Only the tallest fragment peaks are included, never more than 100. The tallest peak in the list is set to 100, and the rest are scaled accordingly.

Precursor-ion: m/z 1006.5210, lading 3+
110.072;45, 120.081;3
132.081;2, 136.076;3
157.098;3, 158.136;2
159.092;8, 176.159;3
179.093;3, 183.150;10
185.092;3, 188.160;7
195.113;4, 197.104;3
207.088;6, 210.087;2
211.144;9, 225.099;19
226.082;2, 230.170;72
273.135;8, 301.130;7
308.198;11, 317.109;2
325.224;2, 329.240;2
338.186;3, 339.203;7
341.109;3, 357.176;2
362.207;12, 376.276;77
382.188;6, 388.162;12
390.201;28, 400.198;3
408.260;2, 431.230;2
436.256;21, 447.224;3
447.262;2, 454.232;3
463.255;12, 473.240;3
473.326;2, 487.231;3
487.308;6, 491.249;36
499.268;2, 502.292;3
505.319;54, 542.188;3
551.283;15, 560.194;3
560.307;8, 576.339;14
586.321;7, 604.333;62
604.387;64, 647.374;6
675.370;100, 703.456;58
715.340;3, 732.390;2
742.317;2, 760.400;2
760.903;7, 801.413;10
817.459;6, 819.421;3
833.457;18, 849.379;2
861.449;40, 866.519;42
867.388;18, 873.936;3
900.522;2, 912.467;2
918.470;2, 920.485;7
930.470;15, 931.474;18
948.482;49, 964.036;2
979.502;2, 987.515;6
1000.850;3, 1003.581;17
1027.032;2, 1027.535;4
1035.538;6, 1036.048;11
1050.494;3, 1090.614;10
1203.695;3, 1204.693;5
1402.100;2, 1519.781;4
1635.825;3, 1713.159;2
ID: (tmt)-C(cam)TLAWSPPLQDGGSDISHYVVEK(tmt)
How sure: firm, 99%
Alternatives: none close
Modifications: a TMT 6/10/11-plex tag on the N-terminus, carbamidomethylation on C1 and a TMT 6/10/11-plex tag on K23
Formula: C129[13C]8H211N31[15N]2O41S
Matched intensity: 86%
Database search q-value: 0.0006
Protein: Titin (Ttn, A2ASS6)
Location: 25525-25547
Taxon: Mus musculus
Precursor neutral mass: 3016.541 Da
Residues whose order the peaks leave open: P7-D11, G12-D15
Labelled peaks:
- 376.276: y1
- 505.319: y2
- 604.387: y3
- 703.456: y4
- 866.519: y5
- 1003.581: y6
- 502.292: y6++
- 1090.614: y7
- 1203.695: y8
- 760.400: y12++
- 1035.538: y17++
- 390.201: b1
- 491.249: b2
- 604.333: b3
- 675.370: b4
- 861.449: b5
- 948.482: b6
- 487.308: y2-H2O
- 1027.032: y17-NH3++
- 473.240: b2-H2O
- 586.321: b3-H2O
- 930.470: b6-H2O
- 362.207: a1
- 463.255: a2
- 576.339: a3
- 647.374: a4
- 833.457: a5
- 920.485: a6
- 1000.850: prec-NH3+++
- 157.098: int(SP-CO)
- 183.150: int(PL-CO)
- 185.092: int(SP)
- 195.113: int(PP)
- 197.104: int(SH-CO)
- 207.088: int(SH-H2O)
- 211.144: int(PL)
- 225.099: int(SH)
- 273.135: int(HY-CO)
- 301.130: int(HY)
- 308.198: int(PPL)
- 317.109: int(DGGS)
- 339.203: int(PLQ)
- 357.176: int(LQD)
- 388.162: int(SHY)
- 400.198: int(HYV)
- 436.256: int(PPLQ)
- 454.232: int(PLQD)
- 487.231: int(SHYV)
- 499.268: int(HYVV)
- 551.283: int(PPLQD)
- 110.072: Imm-H
- 136.076: Imm-Y
- 159.092: Imm-W
- 230.170: whole tag
- 1027.535: y17-NH3++ M+1
- 1036.048: y17++ M+1

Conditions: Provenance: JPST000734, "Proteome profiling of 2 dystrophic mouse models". Sample source (organism): Mus musculus. The sample: strain: C57BL/6 background; material: tibialis anterior muscle; health: mixed: healthy and Duchenne muscular dystrophy models; time: 80 weeks of age; multiplexed genotypes: wild type, mdx, mdx52 (3 mice each); fraction: IEF fraction 53. Proteins were digested with trypsin. Instrument: Q Exactive; fragmentation: HCD.